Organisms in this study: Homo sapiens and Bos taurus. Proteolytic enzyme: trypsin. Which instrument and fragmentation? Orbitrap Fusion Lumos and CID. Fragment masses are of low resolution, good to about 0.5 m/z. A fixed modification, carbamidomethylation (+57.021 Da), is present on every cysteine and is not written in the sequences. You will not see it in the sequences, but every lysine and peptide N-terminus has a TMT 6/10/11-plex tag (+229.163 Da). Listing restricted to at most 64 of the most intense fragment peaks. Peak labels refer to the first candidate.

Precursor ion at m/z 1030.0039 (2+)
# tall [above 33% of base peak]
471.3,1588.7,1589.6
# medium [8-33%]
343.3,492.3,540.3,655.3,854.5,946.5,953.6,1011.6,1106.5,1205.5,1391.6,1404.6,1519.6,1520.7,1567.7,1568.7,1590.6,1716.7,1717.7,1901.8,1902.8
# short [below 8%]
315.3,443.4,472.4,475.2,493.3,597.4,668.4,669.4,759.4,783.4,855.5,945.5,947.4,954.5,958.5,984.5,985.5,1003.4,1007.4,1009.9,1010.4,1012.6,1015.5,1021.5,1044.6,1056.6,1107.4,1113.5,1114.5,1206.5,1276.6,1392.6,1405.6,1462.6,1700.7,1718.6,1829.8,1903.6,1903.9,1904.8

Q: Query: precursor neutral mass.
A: 2057.993 Da, from (m/z − 1.00728) × 2.

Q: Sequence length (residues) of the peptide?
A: 15 residues in total.

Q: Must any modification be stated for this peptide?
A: Yes, namely dehydration on S3.

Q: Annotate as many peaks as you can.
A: 492.3 is y(4) | 655.3 is y(5) +Y | 783.4 is y(6) +Q | 946.5 is y(7) +Y | 1106.5 is y(8) +C | 1205.5 is y(9) +V | 1391.6 is y(10) +W | 1462.6 is y(11) +A | 1519.6 is y(12) +G | 1588.7 is y(13) +S[Dehydrated] | 1716.7 is y(14) +Q | 343.3 is b(1) +I | 471.3 is b(2) +Q | 540.3 is b(3) +S[Dehydrated] | 597.4 is b(4) +G | 668.4 is b(5) +A | 854.5 is b(6) +W | 953.6 is b(7) +V | 1113.5 is b(8) +C | 1276.6 is b(9) +Y | 1404.6 is b(10) +Q | 1567.7 is b(11) +Y | 475.2 is y(4)-NH3 | 315.3 is a(1) | 443.4 is a(2) | 472.4 is b(2) isotope | 493.3 is y(4) isotope | 669.4 is b(5) isotope | 855.5 is b(6) isotope | 947.4 is y(7) isotope | 954.5 is b(7) isotope | 1107.4 is y(8) isotope | 1206.5 is y(9) isotope | 1392.6 is y(10) isotope | 1405.6 is b(10) isotope | 1520.7 is y(12) isotope | 1568.7 is b(11) isotope | 1589.6 is y(13) isotope | 1717.7 is y(14) isotope

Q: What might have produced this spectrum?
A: IQS[Dehydrated]GAWVCYQYPGYR, 90%

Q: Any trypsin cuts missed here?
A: None.

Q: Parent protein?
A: Beta-crystallin A3 (CRYBA1, P05813, Homo sapiens), residues 163 to 177.